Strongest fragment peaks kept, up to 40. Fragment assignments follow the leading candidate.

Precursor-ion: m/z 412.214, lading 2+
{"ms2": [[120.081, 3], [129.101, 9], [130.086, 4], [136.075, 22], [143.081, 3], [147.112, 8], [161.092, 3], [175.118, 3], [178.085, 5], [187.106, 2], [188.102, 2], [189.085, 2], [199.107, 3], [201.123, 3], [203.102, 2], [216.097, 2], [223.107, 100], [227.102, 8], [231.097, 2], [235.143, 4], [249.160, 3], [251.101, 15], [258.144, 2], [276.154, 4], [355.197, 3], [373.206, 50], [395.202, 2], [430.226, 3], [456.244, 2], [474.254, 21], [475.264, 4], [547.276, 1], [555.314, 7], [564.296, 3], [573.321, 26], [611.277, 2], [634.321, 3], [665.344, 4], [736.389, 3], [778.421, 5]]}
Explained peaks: y1+ at 147.112, y2+ at 276.154, y3+ at 373.206, y4+ at 474.254, y5+ at 573.321, y6+ at 736.389, b2+ at 251.101, y1-H2O+ at 129.101, y1-NH3+ at 130.086, y2-H2O+ at 258.144, y3-H2O+ at 355.197, y4-H2O+ at 456.244, y5-H2O+ at 555.314, a2+ at 223.107, internal TP at 199.107, internal VT at 201.123, internal PE at 227.102, imm(Y) at 136.075
Interpretation: SYVTPEK 0.99
Modifications: none
Theoretical neutral mass: 822.4123 Da
Bonds covered: 6 of 6
Precursor neutral mass: 822.413 Da

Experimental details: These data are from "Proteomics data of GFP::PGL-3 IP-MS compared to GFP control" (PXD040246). The sample is from Caenorhabditis elegans. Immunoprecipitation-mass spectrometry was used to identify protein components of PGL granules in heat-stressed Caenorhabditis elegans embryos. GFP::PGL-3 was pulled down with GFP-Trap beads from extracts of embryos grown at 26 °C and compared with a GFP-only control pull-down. Sample conditions: material: embryos; treatment: heat stress (26 °C); extract: GFP-Trap immunoprecipitation. Proteolysis: trypsin. Instrument: Orbitrap Exploris 480 (fragmentation by HCD).